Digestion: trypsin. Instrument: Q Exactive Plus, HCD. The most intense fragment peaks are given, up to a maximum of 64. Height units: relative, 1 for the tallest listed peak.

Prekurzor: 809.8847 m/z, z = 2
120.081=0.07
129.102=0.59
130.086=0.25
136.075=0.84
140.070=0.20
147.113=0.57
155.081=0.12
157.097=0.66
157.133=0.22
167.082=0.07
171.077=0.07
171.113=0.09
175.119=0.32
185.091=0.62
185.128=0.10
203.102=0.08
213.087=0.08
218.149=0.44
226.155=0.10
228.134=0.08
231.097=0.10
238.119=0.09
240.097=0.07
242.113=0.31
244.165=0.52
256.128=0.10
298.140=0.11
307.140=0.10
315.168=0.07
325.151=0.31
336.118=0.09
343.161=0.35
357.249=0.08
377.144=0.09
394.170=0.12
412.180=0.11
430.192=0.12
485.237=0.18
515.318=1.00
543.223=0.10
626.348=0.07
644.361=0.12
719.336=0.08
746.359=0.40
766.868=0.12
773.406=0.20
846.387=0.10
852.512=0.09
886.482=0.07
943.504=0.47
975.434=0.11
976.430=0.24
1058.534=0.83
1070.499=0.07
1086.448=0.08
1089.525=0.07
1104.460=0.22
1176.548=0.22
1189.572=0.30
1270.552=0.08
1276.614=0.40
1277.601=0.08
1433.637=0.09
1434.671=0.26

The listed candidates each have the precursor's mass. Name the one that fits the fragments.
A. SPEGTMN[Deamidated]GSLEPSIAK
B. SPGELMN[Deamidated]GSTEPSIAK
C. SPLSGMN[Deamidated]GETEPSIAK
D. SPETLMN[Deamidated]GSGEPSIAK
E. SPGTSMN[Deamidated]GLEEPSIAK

Answer: E
Per candidate, the matched b and y ions number 7 for A, 8 for B, 7 for C, 7 for D and 16 for E.

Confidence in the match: confident, 99%
Fragment annotation: y1-H2O at 129.10, y1-NH3 at 130.09, y1 at 147.11, int PG at 155.08, a2 at 157.10, int IA-CO at 157.13, b2-H2O at 167.08, int GL at 171.11, b2 at 185.09, int IA at 185.13, y2 at 218.15, int PGT-H2O at 238.12, b3 at 242.11, int PGT at 256.13, a4 at 315.17, b4-H2O at 325.15, b4 at 343.16, b5-H2O at 412.18, b5 at 430.19, y5 at 515.32, b6-H2O at 543.22, y6-H2O at 626.35, y6 at 644.36, y7 at 773.41, y8 at 886.48, y9 at 943.50, y10 at 1058.53, b11-H2O at 1086.45, b11 at 1104.46, y11 at 1189.57, y12 at 1276.61, y14 at 1434.67